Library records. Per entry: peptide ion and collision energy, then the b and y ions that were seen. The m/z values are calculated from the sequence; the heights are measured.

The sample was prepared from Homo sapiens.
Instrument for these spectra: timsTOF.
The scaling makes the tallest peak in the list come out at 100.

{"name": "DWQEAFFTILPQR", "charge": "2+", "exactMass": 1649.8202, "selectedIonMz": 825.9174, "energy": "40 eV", "peakList": [[302.114, 50.2, "b2"], [400.230, 20.9, "y3"], [513.314, 35.3, "y4"], [559.215, 19.4, "b4"], [626.398, 30.8, "y5"], [630.252, 100.0, "b5"], [727.446, 24.9, "y6"], [777.320, 21.9, "b6"], [874.515, 62.2, "y7"], [1021.583, 47.3, "y8"], [1092.620, 17.4, "y9"], [1221.663, 24.9, "y10"]]}

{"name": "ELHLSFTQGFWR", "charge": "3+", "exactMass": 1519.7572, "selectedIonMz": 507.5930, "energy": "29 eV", "peakList": [[361.198, 19.9, "y2"], [380.193, 21.4, "b3"], [493.277, 15.4, "b4"], [508.267, 13.8, "y3"], [565.288, 100.0, "y4"], [580.309, 10.0, "b5"], [693.347, 17.6, "y5"], [727.377, 7.4, "b6"], [794.394, 5.6, "y6"], [828.425, 24.1, "b7"], [1013.505, 5.4, "b9"]]}

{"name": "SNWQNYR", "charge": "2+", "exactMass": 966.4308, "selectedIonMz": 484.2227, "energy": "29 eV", "peakList": [[338.182, 38.2, "y2"], [388.162, 12.9, "b3"], [452.225, 53.4, "y3"], [580.284, 100.0, "y4"], [766.363, 77.3, "y5"], [880.406, 17.2, "y6"]]}

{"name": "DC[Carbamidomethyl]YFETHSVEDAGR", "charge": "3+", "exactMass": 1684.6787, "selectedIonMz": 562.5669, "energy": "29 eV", "peakList": [[418.204, 30.5, "y4"], [435.707, 71.0, "y8^2+"], [439.128, 82.4, "b3"], [477.177, 19.1, "b7^2+"], [486.231, 79.4, "y9^2+"], [550.752, 86.3, "y10^2+"], [570.227, 59.5, "b9^2+"], [624.286, 68.7, "y11^2+"], [705.818, 100.0, "y12^2+"], [733.348, 51.9, "y7"], [785.833, 42.0, "y13^2+"], [971.454, 36.6, "y9"], [1040.378, 36.6, "b8"]]}

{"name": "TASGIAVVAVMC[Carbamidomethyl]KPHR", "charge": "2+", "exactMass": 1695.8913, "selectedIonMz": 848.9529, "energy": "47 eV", "peakList": [[312.178, 68.8, "y2"], [317.146, 46.9, "b4"], [409.231, 86.5, "y3"], [430.230, 100.0, "b5"], [501.267, 80.2, "b6"], [537.326, 99.0, "y4"], [600.335, 74.0, "b7"], [697.356, 82.3, "y5"], [699.404, 49.0, "b8"], [770.441, 44.8, "b9"], [828.397, 63.5, "y6"], [927.465, 72.9, "y7"], [998.502, 34.4, "y8"], [1097.571, 30.2, "y9"]]}

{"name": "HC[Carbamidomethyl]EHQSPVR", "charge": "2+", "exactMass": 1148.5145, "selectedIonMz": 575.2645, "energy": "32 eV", "peakList": [[298.097, 10.3, "b2"], [458.272, 12.6, "y4"], [564.198, 100.0, "b4"], [586.331, 83.9, "y5"], [723.390, 52.9, "y6"], [779.289, 80.5, "b6"], [852.432, 41.4, "y7"], [975.410, 11.5, "b8"], [1012.463, 34.5, "y8"]]}

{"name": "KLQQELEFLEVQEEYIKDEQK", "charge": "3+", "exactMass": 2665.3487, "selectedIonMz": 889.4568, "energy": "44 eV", "peakList": [[275.171, 44.3, "y2"], [370.245, 33.6, "b3"], [404.214, 59.5, "y3"], [435.240, 51.1, "b7^2+"], [498.303, 39.7, "b4"], [508.774, 71.0, "b8^2+"], [519.241, 35.1, "y4"], [565.316, 83.2, "b9^2+"], [627.346, 29.8, "b5"], [629.838, 50.4, "b10^2+"], [647.336, 100.0, "y5"], [655.317, 42.0, "y10^2+"], [704.851, 73.3, "y11^2+"], [740.430, 44.3, "b6"], [743.401, 38.2, "b12^2+"], [760.420, 46.6, "y6"], [769.373, 60.3, "y12^2+"], [869.473, 90.8, "b7"], [872.444, 48.9, "b14^2+"], [899.449, 41.2, "y14^2+"], [923.483, 78.6, "y7"], [963.970, 55.0, "y15^2+"], [1016.541, 60.3, "b8"], [1052.526, 71.0, "y8"], [1085.034, 84.0, "y17^2+"], [1129.625, 16.0, "b9"], [1149.063, 51.1, "y18^2+"], [1181.568, 77.9, "y9"], [1196.600, 6.9, "b19^2+"], [1258.668, 58.8, "b10"], [1309.627, 32.1, "y10"], [1357.736, 8.4, "b11"], [1408.695, 46.6, "y11"], [1537.738, 44.3, "y12"]]}

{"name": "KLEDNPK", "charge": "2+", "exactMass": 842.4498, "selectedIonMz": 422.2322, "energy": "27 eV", "peakList": [[242.186, 18.2, "b2"], [358.208, 64.6, "y3"], [371.229, 26.7, "b3"], [473.235, 42.8, "y4"], [486.256, 43.5, "b4"], [600.299, 14.4, "b5"], [602.278, 82.5, "y5"], [697.352, 27.4, "b6"], [715.362, 100.0, "y6"]]}

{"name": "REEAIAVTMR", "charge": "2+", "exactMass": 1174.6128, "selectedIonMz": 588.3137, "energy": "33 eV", "peakList": [[306.159, 100.0, "y2"], [415.194, 66.2, "b3"], [486.231, 63.9, "b4"], [506.276, 16.5, "y4"], [577.313, 34.6, "y5"], [599.315, 33.1, "b5"], [670.352, 30.8, "b6"], [690.397, 46.6, "y6"], [870.468, 51.1, "b8"], [890.476, 39.8, "y8"], [1001.508, 23.3, "b9"], [1019.519, 27.8, "y9"]]}

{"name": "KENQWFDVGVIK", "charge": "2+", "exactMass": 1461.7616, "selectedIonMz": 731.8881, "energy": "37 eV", "peakList": [[260.197, 52.8, "y2"], [372.188, 25.9, "b3"], [500.246, 26.9, "b4"], [515.355, 100.0, "y5"], [630.382, 52.8, "y6"], [686.326, 13.2, "b5"], [777.451, 33.0, "y7"], [833.394, 36.5, "b6"], [948.421, 32.0, "b7"], [963.530, 20.8, "y8"], [1047.489, 18.3, "b8"], [1091.588, 16.2, "y9"], [1104.511, 27.9, "b9"], [1203.579, 6.1, "b10"], [1205.631, 22.8, "y10"]]}

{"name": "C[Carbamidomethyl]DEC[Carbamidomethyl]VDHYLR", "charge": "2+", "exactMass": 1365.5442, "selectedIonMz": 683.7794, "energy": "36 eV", "peakList": [[565.138, 65.0, "b4"], [588.325, 100.0, "y4"], [703.352, 61.4, "y5"], [802.421, 74.7, "y6"], [962.451, 47.0, "y7"], [1091.494, 12.0, "y8"]]}